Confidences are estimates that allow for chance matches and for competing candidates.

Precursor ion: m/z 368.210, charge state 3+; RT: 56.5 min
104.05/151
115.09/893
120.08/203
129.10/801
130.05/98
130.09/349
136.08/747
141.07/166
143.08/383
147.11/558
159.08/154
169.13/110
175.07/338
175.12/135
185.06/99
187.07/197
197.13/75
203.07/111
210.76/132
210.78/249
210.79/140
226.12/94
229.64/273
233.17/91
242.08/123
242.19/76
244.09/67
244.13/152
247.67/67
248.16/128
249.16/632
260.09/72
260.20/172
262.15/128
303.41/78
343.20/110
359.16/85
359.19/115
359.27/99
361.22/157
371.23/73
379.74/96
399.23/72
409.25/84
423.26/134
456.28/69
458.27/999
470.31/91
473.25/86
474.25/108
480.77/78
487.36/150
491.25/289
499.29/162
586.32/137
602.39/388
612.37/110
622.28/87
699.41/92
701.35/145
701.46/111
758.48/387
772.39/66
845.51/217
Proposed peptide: AADSGVDKVIK - 99%
PTMs: none
Formula: C47H83N13O17
Calculated mass: 1101.6030 Da
Share of listed intensity explained: 43%
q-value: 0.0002
Residues whose order the peaks leave open: none
Identified fragments:
a2: 115.09
y1-H2O: 129.10
y1-NH3: 130.09
b2: 143.08
y1: 147.11
int SGV-H2O: 226.12
int DSG-H2O: 242.08
y2-H2O: 242.19
int SGV: 244.13
int DSG: 260.09
y2: 260.20
int VDK: 343.20
int DSGV: 359.16
y3: 359.27
y7-NH3^2: 371.23
y7^2: 379.74
y8^2: 423.26
int DKVI: 456.28
y9^2: 480.77
y4: 487.36
y5: 602.39
y6: 701.46
y7: 758.48
y8: 845.51

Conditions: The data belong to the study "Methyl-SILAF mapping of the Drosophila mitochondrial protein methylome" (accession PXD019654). Sample source (organism): Drosophila melanogaster. Protein cleavage by trypsin. Peptides were fragmented with HCD.